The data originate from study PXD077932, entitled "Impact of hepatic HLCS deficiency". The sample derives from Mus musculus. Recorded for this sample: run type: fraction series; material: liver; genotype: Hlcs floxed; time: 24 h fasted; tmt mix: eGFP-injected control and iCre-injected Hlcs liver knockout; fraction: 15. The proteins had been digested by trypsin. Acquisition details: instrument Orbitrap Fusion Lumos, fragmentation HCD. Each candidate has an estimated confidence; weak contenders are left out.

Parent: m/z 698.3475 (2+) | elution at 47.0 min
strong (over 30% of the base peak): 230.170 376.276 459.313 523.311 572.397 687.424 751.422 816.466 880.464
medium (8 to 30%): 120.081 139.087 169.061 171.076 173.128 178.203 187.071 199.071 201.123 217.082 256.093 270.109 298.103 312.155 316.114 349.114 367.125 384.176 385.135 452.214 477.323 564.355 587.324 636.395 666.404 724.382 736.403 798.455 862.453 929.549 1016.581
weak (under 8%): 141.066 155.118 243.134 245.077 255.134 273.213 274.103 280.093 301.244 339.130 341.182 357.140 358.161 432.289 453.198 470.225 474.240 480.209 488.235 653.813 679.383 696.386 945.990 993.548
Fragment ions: 376.276: y1+, 523.311: y2+, 636.395: y3+, 751.422: y4+, 880.464: y5+, 993.548: y6+, 187.071: b2+, 316.114: b3+, 459.313: y2-CH4SO+, 572.397: y3-CH4SO+, 687.424: y4-CH4SO+, 816.466: y5-CH4SO+, 862.453: y5-H2O+, 929.549: y6-CH4SO+, 1016.581: y7-CH4SO+, 169.061: b2-H2O+, 298.103: b3-H2O+, 385.135: b4-H2O+, 256.093: int(GES-H2O), 274.103: int(GES), 358.161: int(LED), 230.170: whole tag
Leading candidate: EGESLEDLM[Oxidation]K[TMT6plex]
Certainty: firm, 99%
Other candidates: none
Chemical formula: C55[13C]4H99N12[15N]O23S; Monoisotopic mass: 1394.6802 Da; Precursor error: +0.2 ppm; Matched intensity: 63%; Bonds covered: 8 of 9; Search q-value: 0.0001; Organism: Mus musculus; Precursor neutral mass: 1394.680 Da